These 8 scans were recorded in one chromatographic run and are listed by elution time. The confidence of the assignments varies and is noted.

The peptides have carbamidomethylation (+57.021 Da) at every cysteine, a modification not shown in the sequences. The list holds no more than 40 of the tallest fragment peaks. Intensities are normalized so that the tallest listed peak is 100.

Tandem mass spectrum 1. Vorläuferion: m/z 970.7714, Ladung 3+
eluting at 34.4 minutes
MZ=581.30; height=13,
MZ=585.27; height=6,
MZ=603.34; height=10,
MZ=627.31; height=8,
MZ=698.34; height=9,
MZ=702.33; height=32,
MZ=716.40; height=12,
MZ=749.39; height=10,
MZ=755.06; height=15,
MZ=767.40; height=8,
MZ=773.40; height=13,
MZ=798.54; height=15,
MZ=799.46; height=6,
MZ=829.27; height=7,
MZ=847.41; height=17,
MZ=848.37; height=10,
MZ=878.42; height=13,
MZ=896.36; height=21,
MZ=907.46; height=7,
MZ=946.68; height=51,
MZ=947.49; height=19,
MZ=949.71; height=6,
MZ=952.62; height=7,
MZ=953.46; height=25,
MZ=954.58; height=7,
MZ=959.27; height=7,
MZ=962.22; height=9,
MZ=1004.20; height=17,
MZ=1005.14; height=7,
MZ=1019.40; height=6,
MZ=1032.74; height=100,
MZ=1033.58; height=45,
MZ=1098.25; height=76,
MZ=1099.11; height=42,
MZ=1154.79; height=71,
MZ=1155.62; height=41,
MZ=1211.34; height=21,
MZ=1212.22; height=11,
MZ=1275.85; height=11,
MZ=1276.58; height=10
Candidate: SSGEEIIMGDPAQSPESKDSTEMSLER, 0.90
Peak identities:
MZ=581.30; height=13; id=none,
MZ=585.27; height=6; id=b6-H2O,
MZ=603.34; height=10; id=b6,
MZ=627.31; height=8; id=none,
MZ=698.34; height=9; id=b7-H2O,
MZ=702.33; height=32; id=none,
MZ=716.40; height=12; id=b7,
MZ=749.39; height=10; id=none,
MZ=755.06; height=15; id=y13^2+,
MZ=767.40; height=8; id=none,
MZ=773.40; height=13; id=none,
MZ=798.54; height=15; id=y14^2+,
MZ=799.46; height=6; id=none,
MZ=829.27; height=7; id=b8-H2O,
MZ=847.41; height=17; id=b8,
MZ=848.37; height=10; id=b8 isotope,
MZ=878.42; height=13; id=none,
MZ=896.36; height=21; id=none,
MZ=907.46; height=7; id=none,
MZ=946.68; height=51; id=y17^2+,
MZ=947.49; height=19; id=none,
MZ=949.71; height=6; id=none,
MZ=952.62; height=7; id=y8,
MZ=953.46; height=25; id=none,
MZ=954.58; height=7; id=none,
MZ=959.27; height=7; id=none,
MZ=962.22; height=9; id=none,
MZ=1004.20; height=17; id=y18^2+,
MZ=1005.14; height=7; id=none,
MZ=1019.40; height=6; id=b10,
MZ=1032.74; height=100; id=y19^2+,
MZ=1033.58; height=45; id=none,
MZ=1098.25; height=76; id=y20^2+,
MZ=1099.11; height=42; id=none,
MZ=1154.79; height=71; id=y21^2+,
MZ=1155.62; height=41; id=none,
MZ=1211.34; height=21; id=y22^2+,
MZ=1212.22; height=11; id=none,
MZ=1275.85; height=11; id=y23^2+,
MZ=1276.58; height=10; id=none

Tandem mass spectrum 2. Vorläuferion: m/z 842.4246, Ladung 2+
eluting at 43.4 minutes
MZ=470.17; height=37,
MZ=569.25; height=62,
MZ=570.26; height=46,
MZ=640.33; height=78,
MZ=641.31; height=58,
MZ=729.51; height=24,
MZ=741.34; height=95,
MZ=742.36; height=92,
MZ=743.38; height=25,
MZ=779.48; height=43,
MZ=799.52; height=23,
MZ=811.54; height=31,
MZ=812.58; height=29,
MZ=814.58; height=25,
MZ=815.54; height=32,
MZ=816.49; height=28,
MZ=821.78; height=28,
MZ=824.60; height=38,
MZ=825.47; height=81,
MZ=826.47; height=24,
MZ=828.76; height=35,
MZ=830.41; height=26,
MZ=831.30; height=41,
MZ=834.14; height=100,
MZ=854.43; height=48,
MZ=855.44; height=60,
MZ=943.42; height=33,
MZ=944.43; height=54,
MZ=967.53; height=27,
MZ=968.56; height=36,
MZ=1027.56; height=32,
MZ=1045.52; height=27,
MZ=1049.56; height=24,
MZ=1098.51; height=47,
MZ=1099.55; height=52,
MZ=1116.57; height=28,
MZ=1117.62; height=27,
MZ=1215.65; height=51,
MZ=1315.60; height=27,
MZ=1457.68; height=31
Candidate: VQAASEMLLTAVQEHG, 0.90
Peak identities:
MZ=470.17; height=37; id=y4,
MZ=569.25; height=62; id=y5,
MZ=570.26; height=46; id=none,
MZ=640.33; height=78; id=y6,
MZ=641.31; height=58; id=none,
MZ=729.51; height=24; id=none,
MZ=741.34; height=95; id=y7,
MZ=742.36; height=92; id=none,
MZ=743.38; height=25; id=none,
MZ=779.48; height=43; id=none,
MZ=799.52; height=23; id=none,
MZ=811.54; height=31; id=none,
MZ=812.58; height=29; id=none,
MZ=814.58; height=25; id=none,
MZ=815.54; height=32; id=none,
MZ=816.49; height=28; id=none,
MZ=821.78; height=28; id=none,
MZ=824.60; height=38; id=none,
MZ=825.47; height=81; id=none,
MZ=826.47; height=24; id=none,
MZ=828.76; height=35; id=none,
MZ=830.41; height=26; id=b8,
MZ=831.30; height=41; id=none,
MZ=834.14; height=100; id=none,
MZ=854.43; height=48; id=y8,
MZ=855.44; height=60; id=none,
MZ=943.42; height=33; id=b9,
MZ=944.43; height=54; id=none,
MZ=967.53; height=27; id=y9,
MZ=968.56; height=36; id=none,
MZ=1027.56; height=32; id=none,
MZ=1045.52; height=27; id=none,
MZ=1049.56; height=24; id=none,
MZ=1098.51; height=47; id=y10,
MZ=1099.55; height=52; id=none,
MZ=1116.57; height=28; id=none,
MZ=1117.62; height=27; id=none,
MZ=1215.65; height=51; id=none,
MZ=1315.60; height=27; id=none,
MZ=1457.68; height=31; id=none

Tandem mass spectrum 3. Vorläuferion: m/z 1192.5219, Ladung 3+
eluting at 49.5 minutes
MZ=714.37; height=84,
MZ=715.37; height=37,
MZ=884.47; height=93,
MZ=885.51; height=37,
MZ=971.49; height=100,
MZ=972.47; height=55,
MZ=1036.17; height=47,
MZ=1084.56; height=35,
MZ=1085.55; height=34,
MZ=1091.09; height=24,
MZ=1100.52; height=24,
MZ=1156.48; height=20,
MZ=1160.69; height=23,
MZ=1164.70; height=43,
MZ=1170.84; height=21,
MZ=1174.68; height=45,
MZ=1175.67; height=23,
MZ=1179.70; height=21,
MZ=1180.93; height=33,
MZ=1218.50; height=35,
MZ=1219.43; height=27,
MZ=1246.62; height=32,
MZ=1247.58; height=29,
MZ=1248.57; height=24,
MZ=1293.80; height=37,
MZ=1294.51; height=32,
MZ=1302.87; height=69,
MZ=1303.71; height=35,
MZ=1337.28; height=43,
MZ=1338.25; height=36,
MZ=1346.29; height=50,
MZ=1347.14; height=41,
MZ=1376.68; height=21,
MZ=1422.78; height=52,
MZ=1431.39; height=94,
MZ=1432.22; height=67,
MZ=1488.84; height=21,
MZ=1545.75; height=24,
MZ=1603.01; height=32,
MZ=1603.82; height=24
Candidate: DTCYFAHCYPYTYTN[Deamidated]LQEYLSGINNDPVR, 0.50 / DTCYFAHCYPYTYTNLQ[Deamidated]EYLSGINNDPVR, 0.30
Peak identities for the leading candidate:
MZ=714.37; height=84; id=y6,
MZ=715.37; height=37; id=y6 isotope,
MZ=884.47; height=93; id=y8,
MZ=885.51; height=37; id=y8 isotope,
MZ=971.49; height=100; id=y9,
MZ=972.47; height=55; id=y9 isotope,
MZ=1036.17; height=47; id=none,
MZ=1084.56; height=35; id=y10,
MZ=1085.55; height=34; id=none,
MZ=1091.09; height=24; id=none,
MZ=1100.52; height=24; id=b17^2+,
MZ=1156.48; height=20; id=none,
MZ=1160.69; height=23; id=none,
MZ=1164.70; height=43; id=none,
MZ=1170.84; height=21; id=y20-H2O^2+,
MZ=1174.68; height=45; id=none,
MZ=1175.67; height=23; id=none,
MZ=1179.70; height=21; id=y20^2+,
MZ=1180.93; height=33; id=none,
MZ=1218.50; height=35; id=b9,
MZ=1219.43; height=27; id=b9 isotope,
MZ=1246.62; height=32; id=b19^2+,
MZ=1247.58; height=29; id=none,
MZ=1248.57; height=24; id=none,
MZ=1293.80; height=37; id=none,
MZ=1294.51; height=32; id=none,
MZ=1302.87; height=69; id=b20^2+,
MZ=1303.71; height=35; id=none,
MZ=1337.28; height=43; id=none,
MZ=1338.25; height=36; id=none,
MZ=1346.29; height=50; id=none,
MZ=1347.14; height=41; id=none,
MZ=1376.68; height=21; id=y12,
MZ=1422.78; height=52; id=b23-H2O^2+,
MZ=1431.39; height=94; id=none,
MZ=1432.22; height=67; id=none,
MZ=1488.84; height=21; id=b24^2+,
MZ=1545.75; height=24; id=b25^2+,
MZ=1603.01; height=32; id=b26^2+,
MZ=1603.82; height=24; id=none

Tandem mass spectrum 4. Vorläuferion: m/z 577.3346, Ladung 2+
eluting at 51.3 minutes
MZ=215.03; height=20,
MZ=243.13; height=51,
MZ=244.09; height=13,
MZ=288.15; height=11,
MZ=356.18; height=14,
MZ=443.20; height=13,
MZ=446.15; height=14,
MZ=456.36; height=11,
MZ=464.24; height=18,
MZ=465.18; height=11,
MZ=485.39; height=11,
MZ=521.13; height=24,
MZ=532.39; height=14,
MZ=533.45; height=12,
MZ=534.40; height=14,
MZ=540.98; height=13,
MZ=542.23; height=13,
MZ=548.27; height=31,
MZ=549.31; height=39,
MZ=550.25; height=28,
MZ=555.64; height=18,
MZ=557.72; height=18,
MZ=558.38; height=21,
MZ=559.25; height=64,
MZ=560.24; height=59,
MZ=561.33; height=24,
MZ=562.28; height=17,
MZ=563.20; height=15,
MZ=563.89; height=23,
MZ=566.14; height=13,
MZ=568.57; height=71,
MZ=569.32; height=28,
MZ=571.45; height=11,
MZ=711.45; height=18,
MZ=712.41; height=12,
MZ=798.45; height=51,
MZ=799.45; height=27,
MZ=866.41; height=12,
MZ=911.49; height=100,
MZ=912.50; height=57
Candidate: LEISYFLLR, 0.99
Peak identities:
MZ=215.03; height=20; id=none,
MZ=243.13; height=51; id=b2,
MZ=244.09; height=13; id=none,
MZ=288.15; height=11; id=y2,
MZ=356.18; height=14; id=b3,
MZ=443.20; height=13; id=b4,
MZ=446.15; height=14; id=none,
MZ=456.36; height=11; id=y7^2+,
MZ=464.24; height=18; id=none,
MZ=465.18; height=11; id=none,
MZ=485.39; height=11; id=none,
MZ=521.13; height=24; id=none,
MZ=532.39; height=14; id=none,
MZ=533.45; height=12; id=none,
MZ=534.40; height=14; id=none,
MZ=540.98; height=13; id=none,
MZ=542.23; height=13; id=none,
MZ=548.27; height=31; id=y4,
MZ=549.31; height=39; id=none,
MZ=550.25; height=28; id=none,
MZ=555.64; height=18; id=none,
MZ=557.72; height=18; id=none,
MZ=558.38; height=21; id=none,
MZ=559.25; height=64; id=none,
MZ=560.24; height=59; id=none,
MZ=561.33; height=24; id=none,
MZ=562.28; height=17; id=none,
MZ=563.20; height=15; id=none,
MZ=563.89; height=23; id=none,
MZ=566.14; height=13; id=none,
MZ=568.57; height=71; id=precursor-H2O^2+,
MZ=569.32; height=28; id=none,
MZ=571.45; height=11; id=none,
MZ=711.45; height=18; id=y5,
MZ=712.41; height=12; id=none,
MZ=798.45; height=51; id=y6,
MZ=799.45; height=27; id=y6 isotope,
MZ=866.41; height=12; id=b7,
MZ=911.49; height=100; id=y7,
MZ=912.50; height=57; id=y7 isotope

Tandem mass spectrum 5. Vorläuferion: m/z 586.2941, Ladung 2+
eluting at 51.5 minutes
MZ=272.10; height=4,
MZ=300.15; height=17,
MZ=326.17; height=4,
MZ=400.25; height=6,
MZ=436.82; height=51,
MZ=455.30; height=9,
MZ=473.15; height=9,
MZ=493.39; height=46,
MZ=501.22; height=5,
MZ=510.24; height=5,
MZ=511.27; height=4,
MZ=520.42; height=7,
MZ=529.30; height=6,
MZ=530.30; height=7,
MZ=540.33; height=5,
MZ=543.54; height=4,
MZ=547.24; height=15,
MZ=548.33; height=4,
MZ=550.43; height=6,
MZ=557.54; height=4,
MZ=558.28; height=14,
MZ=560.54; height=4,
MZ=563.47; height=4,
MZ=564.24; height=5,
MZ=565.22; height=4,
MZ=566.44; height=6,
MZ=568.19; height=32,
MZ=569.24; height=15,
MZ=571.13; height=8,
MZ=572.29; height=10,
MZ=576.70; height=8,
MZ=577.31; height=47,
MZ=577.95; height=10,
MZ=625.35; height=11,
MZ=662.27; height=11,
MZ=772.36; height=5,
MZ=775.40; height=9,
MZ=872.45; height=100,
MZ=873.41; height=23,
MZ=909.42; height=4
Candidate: ADLPLDFHIM, 0.99
Peak identities:
MZ=272.10; height=4; id=a3,
MZ=300.15; height=17; id=b3,
MZ=326.17; height=4; id=none,
MZ=400.25; height=6; id=y3,
MZ=436.82; height=51; id=y7^2+,
MZ=455.30; height=9; id=b8^2+,
MZ=473.15; height=9; id=none,
MZ=493.39; height=46; id=y8^2+,
MZ=501.22; height=5; id=none,
MZ=510.24; height=5; id=b5,
MZ=511.27; height=4; id=none,
MZ=520.42; height=7; id=none,
MZ=529.30; height=6; id=y4-H2O,
MZ=530.30; height=7; id=y4-NH3,
MZ=540.33; height=5; id=none,
MZ=543.54; height=4; id=none,
MZ=547.24; height=15; id=y4,
MZ=548.33; height=4; id=y4 isotope,
MZ=550.43; height=6; id=none,
MZ=557.54; height=4; id=none,
MZ=558.28; height=14; id=none,
MZ=560.54; height=4; id=none,
MZ=563.47; height=4; id=none,
MZ=564.24; height=5; id=none,
MZ=565.22; height=4; id=none,
MZ=566.44; height=6; id=none,
MZ=568.19; height=32; id=none,
MZ=569.24; height=15; id=none,
MZ=571.13; height=8; id=none,
MZ=572.29; height=10; id=none,
MZ=576.70; height=8; id=none,
MZ=577.31; height=47; id=precursor-H2O^2+,
MZ=577.95; height=10; id=none,
MZ=625.35; height=11; id=b6,
MZ=662.27; height=11; id=y5,
MZ=772.36; height=5; id=b7,
MZ=775.40; height=9; id=y6,
MZ=872.45; height=100; id=y7,
MZ=873.41; height=23; id=y7 isotope,
MZ=909.42; height=4; id=b8

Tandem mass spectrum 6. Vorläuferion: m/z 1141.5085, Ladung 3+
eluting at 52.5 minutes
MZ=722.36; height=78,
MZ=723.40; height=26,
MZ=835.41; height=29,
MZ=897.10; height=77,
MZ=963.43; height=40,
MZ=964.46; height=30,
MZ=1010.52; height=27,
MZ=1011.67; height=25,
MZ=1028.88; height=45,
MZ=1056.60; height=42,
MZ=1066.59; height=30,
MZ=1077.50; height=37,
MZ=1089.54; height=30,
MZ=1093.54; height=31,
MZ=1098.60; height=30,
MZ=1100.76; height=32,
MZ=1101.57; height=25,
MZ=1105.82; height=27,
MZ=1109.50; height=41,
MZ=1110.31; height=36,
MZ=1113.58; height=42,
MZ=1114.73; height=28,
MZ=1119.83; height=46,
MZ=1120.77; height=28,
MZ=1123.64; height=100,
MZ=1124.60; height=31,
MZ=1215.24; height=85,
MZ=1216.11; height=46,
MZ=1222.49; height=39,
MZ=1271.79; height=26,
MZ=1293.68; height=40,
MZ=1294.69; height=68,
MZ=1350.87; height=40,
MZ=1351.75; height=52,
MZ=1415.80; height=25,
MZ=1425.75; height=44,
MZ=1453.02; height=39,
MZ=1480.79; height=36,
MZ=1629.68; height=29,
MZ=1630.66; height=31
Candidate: GVCQQFCLPSHTVDPSEWAEEELGFDLDR at M+1, 0.75
Peak identities:
MZ=722.36; height=78; id=y6,
MZ=723.40; height=26; id=y6 isotope,
MZ=835.41; height=29; id=y7,
MZ=897.10; height=77; id=y15^2+,
MZ=963.43; height=40; id=none,
MZ=964.46; height=30; id=none,
MZ=1010.52; height=27; id=none,
MZ=1011.67; height=25; id=none,
MZ=1028.88; height=45; id=none,
MZ=1056.60; height=42; id=none,
MZ=1066.59; height=30; id=none,
MZ=1077.50; height=37; id=none,
MZ=1089.54; height=30; id=y27^3+,
MZ=1093.54; height=31; id=y9,
MZ=1098.60; height=30; id=none,
MZ=1100.76; height=32; id=b19^2+,
MZ=1101.57; height=25; id=none,
MZ=1105.82; height=27; id=none,
MZ=1109.50; height=41; id=none,
MZ=1110.31; height=36; id=none,
MZ=1113.58; height=42; id=none,
MZ=1114.73; height=28; id=none,
MZ=1119.83; height=46; id=none,
MZ=1120.77; height=28; id=none,
MZ=1123.64; height=100; id=none,
MZ=1124.60; height=31; id=none,
MZ=1215.24; height=85; id=y21^2+,
MZ=1216.11; height=46; id=none,
MZ=1222.49; height=39; id=y10,
MZ=1271.79; height=26; id=y22^2+,
MZ=1293.68; height=40; id=y11,
MZ=1294.69; height=68; id=none,
MZ=1350.87; height=40; id=b23^2+,
MZ=1351.75; height=52; id=y23^2+,
MZ=1415.80; height=25; id=b12,
MZ=1425.75; height=44; id=none,
MZ=1453.02; height=39; id=b25^2+,
MZ=1480.79; height=36; id=none,
MZ=1629.68; height=29; id=b14,
MZ=1630.66; height=31; id=b14 isotope

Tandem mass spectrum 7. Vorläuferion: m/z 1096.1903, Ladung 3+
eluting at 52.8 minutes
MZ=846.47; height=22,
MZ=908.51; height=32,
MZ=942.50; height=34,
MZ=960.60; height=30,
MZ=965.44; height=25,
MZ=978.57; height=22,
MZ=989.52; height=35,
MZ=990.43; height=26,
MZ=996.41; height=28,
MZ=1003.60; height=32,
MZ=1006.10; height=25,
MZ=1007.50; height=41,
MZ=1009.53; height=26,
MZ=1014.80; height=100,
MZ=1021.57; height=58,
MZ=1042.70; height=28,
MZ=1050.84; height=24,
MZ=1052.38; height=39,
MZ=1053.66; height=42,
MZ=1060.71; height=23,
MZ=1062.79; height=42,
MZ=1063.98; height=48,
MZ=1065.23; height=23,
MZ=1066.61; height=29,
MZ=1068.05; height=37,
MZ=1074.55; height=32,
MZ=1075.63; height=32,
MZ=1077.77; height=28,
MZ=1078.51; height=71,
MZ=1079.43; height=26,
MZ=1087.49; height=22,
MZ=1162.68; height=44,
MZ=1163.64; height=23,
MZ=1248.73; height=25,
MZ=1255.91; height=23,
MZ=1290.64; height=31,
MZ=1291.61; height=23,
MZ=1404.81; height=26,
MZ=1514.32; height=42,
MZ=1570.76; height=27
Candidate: RFGADVTCGEMAVCTNLLQGQMSEWALLK at M+1, 0.10 / RFGADVTCGEMAVCTNLLQ[Deamidated]GQMSEWALLK, 0.10 / RFGADVTCGEMAVCTN[Deamidated]LLQGQMSEWALLK, 0.10
Peak identities for the leading candidate:
MZ=846.47; height=22; id=y7,
MZ=908.51; height=32; id=none,
MZ=942.50; height=34; id=none,
MZ=960.60; height=30; id=none,
MZ=965.44; height=25; id=none,
MZ=978.57; height=22; id=none,
MZ=989.52; height=35; id=none,
MZ=990.43; height=26; id=none,
MZ=996.41; height=28; id=y17^2+,
MZ=1003.60; height=32; id=none,
MZ=1006.10; height=25; id=none,
MZ=1007.50; height=41; id=none,
MZ=1009.53; height=26; id=none,
MZ=1014.80; height=100; id=none,
MZ=1021.57; height=58; id=none,
MZ=1042.70; height=28; id=none,
MZ=1050.84; height=24; id=none,
MZ=1052.38; height=39; id=none,
MZ=1053.66; height=42; id=b19-H2O^2+,
MZ=1060.71; height=23; id=none,
MZ=1062.79; height=42; id=b19^2+,
MZ=1063.98; height=48; id=none,
MZ=1065.23; height=23; id=none,
MZ=1066.61; height=29; id=none,
MZ=1068.05; height=37; id=none,
MZ=1074.55; height=32; id=none,
MZ=1075.63; height=32; id=none,
MZ=1077.77; height=28; id=none,
MZ=1078.51; height=71; id=none,
MZ=1079.43; height=26; id=none,
MZ=1087.49; height=22; id=y9-H2O,
MZ=1162.68; height=44; id=y10,
MZ=1163.64; height=23; id=y10 isotope,
MZ=1248.73; height=25; id=none,
MZ=1255.91; height=23; id=none,
MZ=1290.64; height=31; id=y11,
MZ=1291.61; height=23; id=y11 isotope,
MZ=1404.81; height=26; id=none,
MZ=1514.32; height=42; id=none,
MZ=1570.76; height=27; id=none

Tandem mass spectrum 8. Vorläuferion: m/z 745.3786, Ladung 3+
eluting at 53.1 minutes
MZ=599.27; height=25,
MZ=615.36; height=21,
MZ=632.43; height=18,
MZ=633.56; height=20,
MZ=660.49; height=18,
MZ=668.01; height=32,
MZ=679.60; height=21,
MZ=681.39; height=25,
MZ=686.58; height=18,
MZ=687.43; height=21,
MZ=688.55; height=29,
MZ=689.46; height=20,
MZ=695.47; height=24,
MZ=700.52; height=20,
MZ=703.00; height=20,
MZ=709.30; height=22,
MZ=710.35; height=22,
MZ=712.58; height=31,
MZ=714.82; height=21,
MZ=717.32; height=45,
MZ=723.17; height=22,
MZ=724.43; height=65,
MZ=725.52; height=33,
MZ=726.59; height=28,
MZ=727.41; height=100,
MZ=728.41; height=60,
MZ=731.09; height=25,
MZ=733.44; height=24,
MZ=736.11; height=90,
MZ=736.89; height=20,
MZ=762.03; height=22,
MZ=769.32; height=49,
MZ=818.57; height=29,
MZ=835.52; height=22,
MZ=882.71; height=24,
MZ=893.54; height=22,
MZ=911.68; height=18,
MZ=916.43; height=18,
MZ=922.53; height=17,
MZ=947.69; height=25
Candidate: HDAAQLQQLFLSLGLEENAH, 0.90
Peak identities:
MZ=599.27; height=25; id=y5,
MZ=615.36; height=21; id=y11^2+,
MZ=632.43; height=18; id=none,
MZ=633.56; height=20; id=b11^2+,
MZ=660.49; height=18; id=none,
MZ=668.01; height=32; id=none,
MZ=679.60; height=21; id=none,
MZ=681.39; height=25; id=none,
MZ=686.58; height=18; id=none,
MZ=687.43; height=21; id=none,
MZ=688.55; height=29; id=none,
MZ=689.46; height=20; id=none,
MZ=695.47; height=24; id=none,
MZ=700.52; height=20; id=none,
MZ=703.00; height=20; id=none,
MZ=709.30; height=22; id=none,
MZ=710.35; height=22; id=none,
MZ=712.58; height=31; id=y6,
MZ=714.82; height=21; id=none,
MZ=717.32; height=45; id=none,
MZ=723.17; height=22; id=none,
MZ=724.43; height=65; id=none,
MZ=725.52; height=33; id=none,
MZ=726.59; height=28; id=none,
MZ=727.41; height=100; id=none,
MZ=728.41; height=60; id=none,
MZ=731.09; height=25; id=none,
MZ=733.44; height=24; id=b13^2+,
MZ=736.11; height=90; id=y13^2+,
MZ=736.89; height=20; id=none,
MZ=762.03; height=22; id=b14^2+,
MZ=769.32; height=49; id=y7,
MZ=818.57; height=29; id=b15^2+,
MZ=835.52; height=22; id=none,
MZ=882.71; height=24; id=none,
MZ=893.54; height=22; id=none,
MZ=911.68; height=18; id=none,
MZ=916.43; height=18; id=none,
MZ=922.53; height=17; id=none,
MZ=947.69; height=25; id=none

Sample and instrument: Recorded for this sample: run type: standard; material: synthetic tryptic peptide pool. Instrument: Orbitrap Fusion ETD; fragmentation: CID. Fragment m/z values are accurate only to about 0.5. Sample: chemically synthesised peptides.